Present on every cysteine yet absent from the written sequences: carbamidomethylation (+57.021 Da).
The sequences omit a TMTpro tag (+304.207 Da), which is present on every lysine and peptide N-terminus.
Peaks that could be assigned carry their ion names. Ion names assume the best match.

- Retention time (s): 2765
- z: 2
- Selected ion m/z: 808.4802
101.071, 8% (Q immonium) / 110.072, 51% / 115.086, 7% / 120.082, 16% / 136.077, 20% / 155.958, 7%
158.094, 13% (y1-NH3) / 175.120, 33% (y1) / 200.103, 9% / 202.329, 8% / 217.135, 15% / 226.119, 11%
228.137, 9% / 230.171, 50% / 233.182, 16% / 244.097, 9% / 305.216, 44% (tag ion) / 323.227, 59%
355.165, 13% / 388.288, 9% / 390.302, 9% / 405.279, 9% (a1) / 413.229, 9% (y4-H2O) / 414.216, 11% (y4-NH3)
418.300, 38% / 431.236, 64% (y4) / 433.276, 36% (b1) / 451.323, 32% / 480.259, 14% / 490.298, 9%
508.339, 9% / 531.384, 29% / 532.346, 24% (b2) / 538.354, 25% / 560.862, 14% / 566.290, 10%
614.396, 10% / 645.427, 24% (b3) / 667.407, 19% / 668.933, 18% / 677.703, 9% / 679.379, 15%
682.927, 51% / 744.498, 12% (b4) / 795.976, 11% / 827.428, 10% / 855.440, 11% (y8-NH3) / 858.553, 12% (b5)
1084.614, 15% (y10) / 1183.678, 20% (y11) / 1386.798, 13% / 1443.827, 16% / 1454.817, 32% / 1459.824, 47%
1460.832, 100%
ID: QVIVNLVDQAGR (0.99)
Theoretical neutral mass: 1614.9378 Da
Mass error: +5.0 ppm
Matched intensity: 29%
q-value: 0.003
Residues whose order the peaks leave open: L6-D8, Q9-G11

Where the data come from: This one is from Mus musculus. Conditions of this sample: material: medial prefrontal cortex. Protease: trypsin. Instrument used: Orbitrap Fusion Lumos.